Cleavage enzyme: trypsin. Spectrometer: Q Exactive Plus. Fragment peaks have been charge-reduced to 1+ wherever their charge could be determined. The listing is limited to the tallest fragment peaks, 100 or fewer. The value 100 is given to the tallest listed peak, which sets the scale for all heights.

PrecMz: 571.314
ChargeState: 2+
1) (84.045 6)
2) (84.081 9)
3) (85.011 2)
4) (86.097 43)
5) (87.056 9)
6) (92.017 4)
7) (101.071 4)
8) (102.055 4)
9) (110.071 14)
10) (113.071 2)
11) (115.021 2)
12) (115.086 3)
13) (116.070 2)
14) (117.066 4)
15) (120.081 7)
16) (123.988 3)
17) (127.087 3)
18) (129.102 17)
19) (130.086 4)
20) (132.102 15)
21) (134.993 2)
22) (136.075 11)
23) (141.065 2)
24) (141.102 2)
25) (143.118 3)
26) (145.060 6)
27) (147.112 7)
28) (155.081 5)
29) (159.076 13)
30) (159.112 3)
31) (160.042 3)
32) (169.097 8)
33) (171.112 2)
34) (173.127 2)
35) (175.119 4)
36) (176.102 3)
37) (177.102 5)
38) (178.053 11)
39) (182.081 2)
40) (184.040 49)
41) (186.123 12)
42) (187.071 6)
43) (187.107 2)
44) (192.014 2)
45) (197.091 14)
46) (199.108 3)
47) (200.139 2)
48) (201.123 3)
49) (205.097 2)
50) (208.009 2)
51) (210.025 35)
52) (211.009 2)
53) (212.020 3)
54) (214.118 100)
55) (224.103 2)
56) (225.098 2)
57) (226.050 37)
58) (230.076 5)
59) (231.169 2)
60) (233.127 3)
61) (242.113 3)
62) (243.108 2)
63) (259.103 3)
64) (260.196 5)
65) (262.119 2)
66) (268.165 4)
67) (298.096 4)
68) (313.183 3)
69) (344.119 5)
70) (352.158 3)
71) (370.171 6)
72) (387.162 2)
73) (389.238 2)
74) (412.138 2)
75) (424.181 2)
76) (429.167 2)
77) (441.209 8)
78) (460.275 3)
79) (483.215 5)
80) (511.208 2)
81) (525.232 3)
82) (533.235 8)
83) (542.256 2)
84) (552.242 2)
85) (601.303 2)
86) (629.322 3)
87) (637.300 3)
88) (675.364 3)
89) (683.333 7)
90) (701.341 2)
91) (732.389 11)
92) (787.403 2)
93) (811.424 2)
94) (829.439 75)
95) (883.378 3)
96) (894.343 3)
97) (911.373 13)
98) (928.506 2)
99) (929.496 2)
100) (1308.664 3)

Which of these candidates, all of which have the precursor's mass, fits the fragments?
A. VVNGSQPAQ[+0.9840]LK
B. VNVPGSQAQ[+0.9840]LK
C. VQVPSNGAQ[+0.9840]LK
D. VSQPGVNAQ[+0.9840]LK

Choice B, VNVPGSQAQ[+0.9840]LK.

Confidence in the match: very high
Marked peaks:
214.118: b2
829.439: y8
86.097: immonium L/I
129.102: y1-H2O
197.091: b2-NH3
186.123: a2
732.389: y7
87.056: immonium N
84.081: immonium K-NH3
441.209: PGSQA internal
147.112: y1
84.045: immonium Q-NH3
370.171: PGSQ internal
260.196: y2
101.071: immonium Q
130.086: y1-NH3
460.275: y4
313.183: b3
242.113: PGS internal
675.364: y6
928.506: y9
811.424: y8-H2O
224.103: PGS-H2O internal
389.238: y3